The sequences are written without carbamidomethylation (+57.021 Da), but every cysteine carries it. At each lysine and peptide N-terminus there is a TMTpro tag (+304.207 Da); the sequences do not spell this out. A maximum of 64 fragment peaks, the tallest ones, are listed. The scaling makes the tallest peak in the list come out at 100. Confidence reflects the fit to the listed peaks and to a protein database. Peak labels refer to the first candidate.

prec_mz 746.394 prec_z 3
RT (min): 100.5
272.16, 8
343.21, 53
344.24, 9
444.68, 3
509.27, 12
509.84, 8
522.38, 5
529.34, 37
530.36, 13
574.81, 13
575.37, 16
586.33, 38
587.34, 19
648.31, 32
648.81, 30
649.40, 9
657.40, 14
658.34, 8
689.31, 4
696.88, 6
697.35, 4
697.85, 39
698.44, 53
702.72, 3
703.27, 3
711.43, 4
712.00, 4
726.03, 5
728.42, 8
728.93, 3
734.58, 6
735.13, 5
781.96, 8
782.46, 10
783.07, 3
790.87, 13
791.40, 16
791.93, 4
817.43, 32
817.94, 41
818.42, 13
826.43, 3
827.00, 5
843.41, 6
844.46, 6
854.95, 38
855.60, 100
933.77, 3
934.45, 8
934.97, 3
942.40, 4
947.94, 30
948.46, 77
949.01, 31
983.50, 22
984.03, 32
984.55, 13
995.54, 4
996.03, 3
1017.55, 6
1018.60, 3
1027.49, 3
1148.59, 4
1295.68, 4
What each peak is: 343.21 y3 +PAR, 529.34 y4 +W, 586.33 y5 +G, 657.40 y6 +A, 843.41 y8 +VS, 1017.55 b8, 509.27 b8(2+), 1148.59 b9 +M, 574.81 b9(2+), 1295.68 b10 +F, 648.31 b10(2+), 697.85 b11(2+) +V, 791.40 b13(2+) +VS, 854.95 b15(2+) +AG, 948.46 b16(2+) +W, 781.96 b13-H2O(2+), 817.43 b6 or b14-H2O(2+), 530.36 y4 13C, 587.34 y5 13C, 658.34 y6 13C, 1018.60 b8 13C
Top hit: GLVDAGAEMFVVSAGWPAR - 99%
Modified residues: only the fixed ones | Elemental formula: C95[13C]7H158N24[15N]2O28S | Explained intensity: 46% | Bond coverage: 8 of 18 | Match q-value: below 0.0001 | From protein: N-formylglutamate deformylase (KY5_4140, A0A291QC61) | Protein's organism: Streptomyces formicae | Measured neutral mass: 2236.160 Da

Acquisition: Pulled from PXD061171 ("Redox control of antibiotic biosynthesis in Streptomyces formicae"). Organism: Streptomyces formicae. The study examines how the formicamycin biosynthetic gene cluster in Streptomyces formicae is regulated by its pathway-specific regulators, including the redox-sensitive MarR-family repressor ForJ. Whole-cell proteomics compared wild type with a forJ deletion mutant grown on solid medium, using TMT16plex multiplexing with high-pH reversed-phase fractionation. Sample conditions: material: whole-cell biomass; medium: SFM agar; time: 5 days growth. The proteins were cleaved with trypsin. Precursors were fragmented using CID; instrument: Orbitrap Eclipse. Fragments were measured at unit resolution, so match them within 0.5 m/z.